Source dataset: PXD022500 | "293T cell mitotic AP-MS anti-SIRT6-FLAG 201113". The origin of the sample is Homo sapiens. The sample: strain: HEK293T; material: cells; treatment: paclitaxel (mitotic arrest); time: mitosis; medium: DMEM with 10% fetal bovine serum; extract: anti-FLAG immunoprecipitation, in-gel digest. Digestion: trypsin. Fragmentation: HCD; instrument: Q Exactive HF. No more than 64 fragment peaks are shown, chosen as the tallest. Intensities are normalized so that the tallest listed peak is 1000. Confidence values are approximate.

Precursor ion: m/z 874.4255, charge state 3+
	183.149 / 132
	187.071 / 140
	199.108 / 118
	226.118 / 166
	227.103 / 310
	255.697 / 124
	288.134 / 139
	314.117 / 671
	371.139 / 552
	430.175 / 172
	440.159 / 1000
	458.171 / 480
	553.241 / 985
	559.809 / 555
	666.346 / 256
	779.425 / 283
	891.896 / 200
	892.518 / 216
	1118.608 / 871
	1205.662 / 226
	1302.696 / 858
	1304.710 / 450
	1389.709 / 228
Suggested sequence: C(cam)AVGSILSEGEESPSPELIDLYQK (90%)
Calculated monoisotopic mass: 2620.2578 Da; Error: -1.2 ppm; Explained intensity: 38%; Bond coverage: 7 of 23; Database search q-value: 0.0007; Species: Homo sapiens
Labelled peaks:
559.809 y9^2+
666.346 y5
779.425 y6
892.518 y7
1118.608 y9
1205.662 y10
1302.696 y11
1389.709 y12